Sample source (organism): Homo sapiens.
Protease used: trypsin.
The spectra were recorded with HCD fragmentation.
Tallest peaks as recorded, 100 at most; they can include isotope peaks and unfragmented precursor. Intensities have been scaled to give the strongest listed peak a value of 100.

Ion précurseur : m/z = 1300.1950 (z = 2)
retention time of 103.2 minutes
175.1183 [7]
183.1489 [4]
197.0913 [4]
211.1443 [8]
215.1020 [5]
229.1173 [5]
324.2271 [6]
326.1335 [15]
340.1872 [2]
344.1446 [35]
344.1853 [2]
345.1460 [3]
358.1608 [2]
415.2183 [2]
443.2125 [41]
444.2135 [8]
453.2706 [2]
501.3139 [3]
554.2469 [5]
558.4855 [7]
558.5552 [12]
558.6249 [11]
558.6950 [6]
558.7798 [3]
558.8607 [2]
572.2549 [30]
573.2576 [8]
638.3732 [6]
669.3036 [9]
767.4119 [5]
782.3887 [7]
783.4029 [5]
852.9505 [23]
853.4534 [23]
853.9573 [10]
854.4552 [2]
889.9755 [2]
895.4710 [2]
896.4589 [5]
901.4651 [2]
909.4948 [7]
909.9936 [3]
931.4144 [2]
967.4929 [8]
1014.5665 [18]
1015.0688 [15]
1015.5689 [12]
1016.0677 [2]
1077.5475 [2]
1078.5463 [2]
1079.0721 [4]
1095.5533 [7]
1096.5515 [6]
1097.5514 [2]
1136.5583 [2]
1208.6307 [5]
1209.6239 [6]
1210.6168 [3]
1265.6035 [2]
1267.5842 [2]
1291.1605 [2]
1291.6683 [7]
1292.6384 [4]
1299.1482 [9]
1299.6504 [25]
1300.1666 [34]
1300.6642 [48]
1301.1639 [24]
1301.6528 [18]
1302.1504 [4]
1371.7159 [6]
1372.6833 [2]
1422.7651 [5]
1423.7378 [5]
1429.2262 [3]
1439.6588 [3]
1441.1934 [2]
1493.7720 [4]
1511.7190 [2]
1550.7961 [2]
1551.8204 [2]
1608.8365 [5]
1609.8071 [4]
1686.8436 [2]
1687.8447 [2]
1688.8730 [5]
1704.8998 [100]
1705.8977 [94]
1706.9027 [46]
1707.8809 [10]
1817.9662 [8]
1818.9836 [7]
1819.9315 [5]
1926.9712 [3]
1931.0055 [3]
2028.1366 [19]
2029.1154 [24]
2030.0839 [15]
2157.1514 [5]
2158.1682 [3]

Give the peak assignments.
1704.8998 (y17), 1705.8977 (y17 isotope), 1706.9027 (y17 2nd isotope), 572.2549 (b5), 853.4534 (y17++ isotope), 852.9505 (y17++), 2028.1366 (y20), 1014.5665 (y20++), 1015.0688 (y20++ isotope), 1015.5689 (y20++ 2nd isotope), 853.9573 (y17++ 2nd isotope), 211.1443 (int. PL), 1817.9662 (y18), 573.2576 (b5 isotope), 967.4929 (y9), 909.4948 (y18++), 1095.5533 (y10), 1291.6683 (precursor-NH3++), 175.1183 (y1), 1818.9836 (y18 isotope), 782.3887 (b7), 1096.5515 (y10 isotope), 638.3732 (y6), 324.2271 (int. PLL), 1209.6239 (y11 isotope), 767.4119 (y7), 1208.6307 (y11), 229.1173 (int. VE), 1422.7651 (y13), 2157.1514 (y21), 896.4589 (y8), 554.2469 (b5-H2O), 1079.0721 (y21++), 183.1489 (int. PL-CO), 501.3139 (y5), 2158.1682 (y21 isotope), 1210.6168 (y11 2nd isotope), 909.9936 (y18++ isotope), 1078.5463 (b21++), 1016.0677 (y20++ 3rd isotope), 1097.5514 (y10 2nd isotope), 1550.7961 (y15), 854.4552 (y17++ 3rd isotope), 1077.5475 (y10-H2O), 895.4710 (b8), 340.1872 (int. EPL), 453.2706 (int. EPLL)

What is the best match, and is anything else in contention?
#1 [Carbamyl]-ATQVEPLLPGGATLLQAEEHGGLVR: near certain, 99%